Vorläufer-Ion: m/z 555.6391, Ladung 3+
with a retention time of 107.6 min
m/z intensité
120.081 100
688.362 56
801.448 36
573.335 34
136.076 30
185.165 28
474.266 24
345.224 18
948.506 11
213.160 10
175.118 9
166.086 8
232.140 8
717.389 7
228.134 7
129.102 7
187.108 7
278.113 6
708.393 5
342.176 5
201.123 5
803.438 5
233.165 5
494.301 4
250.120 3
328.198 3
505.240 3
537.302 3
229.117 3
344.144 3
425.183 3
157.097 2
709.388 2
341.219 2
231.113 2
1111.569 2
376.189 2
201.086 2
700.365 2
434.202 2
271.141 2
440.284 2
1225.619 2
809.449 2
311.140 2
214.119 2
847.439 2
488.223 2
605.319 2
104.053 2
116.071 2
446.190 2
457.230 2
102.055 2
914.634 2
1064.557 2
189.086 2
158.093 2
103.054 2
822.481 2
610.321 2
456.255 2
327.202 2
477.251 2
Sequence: IVAGVNYFLDVELGR [99%]
Molecular formula: C77H121N19O22
Precursor error: +1.3 ppm
Intensity explained: 87%
Bond coverage: 12 of 14
Source protein: Cystatin-C (CST3, P01034)
Protein positions: 82-96
Observed mass: 1663.895 Da
Explained peaks: imm(E) = 102.055 | imm(F) = 120.081 | internal GV-CO = 129.102 | imm(Y) = 136.076 | internal GV = 157.097 | y1-NH3 = 158.093 | y1 = 175.118 | a2 = 185.165 | internal LD-CO = 201.123 | b2 = 213.160 | internal VN = 214.119 | internal VAG = 228.134 | internal LD = 229.117 | y2 = 232.140 | internal NY-CO = 250.120 | internal GVN = 271.141 | internal NY = 278.113 | internal YF = 311.140 | internal VAGV = 327.202 | y3-NH3 = 328.198 | b4 = 341.219 | internal AGVN = 342.176 | internal DVE = 344.144 | y3 = 345.224 | internal FLD = 376.189 | internal NYF = 425.183 | internal GVNY = 434.202 | b5 = 440.284 | y4-H2O = 456.255 | internal LDVE = 457.230 | y4 = 474.266 | b6-NH3 = 537.302 | y5 = 573.335 | y6 = 688.362 | b7-NH3 = 700.365 | b7 = 717.389 | y7 = 801.448 | b8-NH3 = 847.439 | y8 = 948.506 | y9 = 1111.569 | y10 = 1225.619

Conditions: The origin of the sample is Homo sapiens. Sample conditions: material: cerebrospinal fluid; method: label-free nanoLC-MS/MS, Q Exactive DDA Top12. For these spectra the fragmentation method was HCD.